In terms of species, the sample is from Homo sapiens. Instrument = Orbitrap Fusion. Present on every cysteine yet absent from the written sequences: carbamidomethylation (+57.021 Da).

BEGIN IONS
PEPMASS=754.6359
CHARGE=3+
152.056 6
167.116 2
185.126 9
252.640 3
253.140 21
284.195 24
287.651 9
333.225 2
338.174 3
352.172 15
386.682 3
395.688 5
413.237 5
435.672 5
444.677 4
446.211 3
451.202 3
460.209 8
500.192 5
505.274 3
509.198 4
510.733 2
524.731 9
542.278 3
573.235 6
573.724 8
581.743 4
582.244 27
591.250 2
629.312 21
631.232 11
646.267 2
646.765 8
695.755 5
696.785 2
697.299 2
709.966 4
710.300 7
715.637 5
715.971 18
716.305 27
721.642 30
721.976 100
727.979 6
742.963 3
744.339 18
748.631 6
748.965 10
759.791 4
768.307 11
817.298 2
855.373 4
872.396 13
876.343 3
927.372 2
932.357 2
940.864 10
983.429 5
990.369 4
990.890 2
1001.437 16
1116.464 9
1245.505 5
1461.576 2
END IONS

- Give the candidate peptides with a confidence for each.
  R(+10.01)R(+10.01)GDS(+79.97)ESEEDEQDSEEVR(+10.01) - 95%

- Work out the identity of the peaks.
  185.13 = y1; 284.20 = y2; 413.24 = y3; 542.28 = y4; 629.31 = y5; 744.34 = y6; 872.40 = y7; 1001.44 = y8; 1116.46 = y9; 1245.51 = y10; 1461.58 = y12; 333.23 = b2; 167.12 = b2++; 505.27 = b4; 253.14 = b4++; 444.68 = b7++; 509.20 = b8++; 573.72 = b9++; 631.23 = b10++; 695.76 = b11++; 817.30 = b13++; 855.37 = y7-NH3; 983.43 = y8-H2O; 287.65 = b5-H3PO4++; 352.17 = b6-H3PO4++; 395.69 = b7-H3PO4++; 435.67 = b7-H2O++; 460.21 = b8-H3PO4++; 500.19 = b8-H2O++; 524.73 = b9-H3PO4++; 582.24 = b10-H3PO4++; 646.77 = b11-H3PO4++; 768.31 = b13-H3PO4++; 876.34 = b15-H3PO4++; 940.86 = b16-H3PO4++; 721.98 = p-H3PO4+++; 748.63 = p-H2O+++; 748.97 = p-NH3+++

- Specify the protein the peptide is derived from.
  Splicing factor C9orf78 (C9orf78, Q9NZ63), residues 11 to 28.

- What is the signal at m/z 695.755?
  The m/z 695.755 peak is b11++, meaning the first 11 residues (RRGDSESEEDE), charge 2+.